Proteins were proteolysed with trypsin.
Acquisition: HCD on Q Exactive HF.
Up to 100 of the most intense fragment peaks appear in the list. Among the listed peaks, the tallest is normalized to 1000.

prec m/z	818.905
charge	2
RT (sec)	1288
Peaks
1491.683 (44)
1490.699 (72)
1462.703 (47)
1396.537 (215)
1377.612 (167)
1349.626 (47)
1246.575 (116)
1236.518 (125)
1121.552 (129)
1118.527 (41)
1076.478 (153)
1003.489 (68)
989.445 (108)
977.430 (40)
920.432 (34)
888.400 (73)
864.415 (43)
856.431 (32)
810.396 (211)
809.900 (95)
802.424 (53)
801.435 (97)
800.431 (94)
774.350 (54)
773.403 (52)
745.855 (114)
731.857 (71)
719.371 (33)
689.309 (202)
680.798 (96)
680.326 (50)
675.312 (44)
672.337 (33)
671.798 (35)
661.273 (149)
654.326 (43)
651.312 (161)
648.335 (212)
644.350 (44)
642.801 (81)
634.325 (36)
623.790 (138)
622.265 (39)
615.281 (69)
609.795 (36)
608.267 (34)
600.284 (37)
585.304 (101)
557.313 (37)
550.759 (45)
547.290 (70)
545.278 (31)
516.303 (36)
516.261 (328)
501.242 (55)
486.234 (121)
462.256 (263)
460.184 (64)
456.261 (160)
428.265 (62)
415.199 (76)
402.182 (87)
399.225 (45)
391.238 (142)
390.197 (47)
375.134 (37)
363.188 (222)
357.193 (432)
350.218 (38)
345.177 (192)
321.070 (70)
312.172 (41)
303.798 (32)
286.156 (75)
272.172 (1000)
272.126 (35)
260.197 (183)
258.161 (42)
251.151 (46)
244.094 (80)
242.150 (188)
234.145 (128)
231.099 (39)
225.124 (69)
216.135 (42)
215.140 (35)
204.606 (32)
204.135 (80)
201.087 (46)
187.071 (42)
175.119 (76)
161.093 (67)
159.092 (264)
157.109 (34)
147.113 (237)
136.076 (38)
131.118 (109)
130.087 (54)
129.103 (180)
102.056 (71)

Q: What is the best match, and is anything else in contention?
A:
- RLMDKETENEMLK: 0.99

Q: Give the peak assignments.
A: 516.261 b(4), 147.113 y(1), 810.396 p-NH3++, 689.309 b(11)++, 260.197 y(2), 129.103 y(1)-H2O, 1377.612 b(11), 391.238 y(3), 623.790 b(10)++, 1121.552 y(9), 1246.575 b(10), 745.855 b(12)++, 680.798 b(11)-NH3++, 809.900 p-H2O++, 1490.699 b(12), 731.857 y(12)-H2O++, 102.056 imm. E, 615.281 b(10)-NH3++, 1003.489 b(8), 130.087 y(1)-NH3, 773.403 b(6), 1349.626 a(11), 1462.703 y(12)-H2O, 550.759 b(9)-NH3++, 675.312 y(11)-H2O++, 644.350 b(5), 864.415 y(7), 375.134 int(NEM), 609.795 y(10)-H2O++, 634.325 y(5), 856.431 b(7)-H2O

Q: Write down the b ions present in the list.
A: b4, b5, b6, b8, b10, b11 and b12.

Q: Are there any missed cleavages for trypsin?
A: After R1 and K5; 2 in total.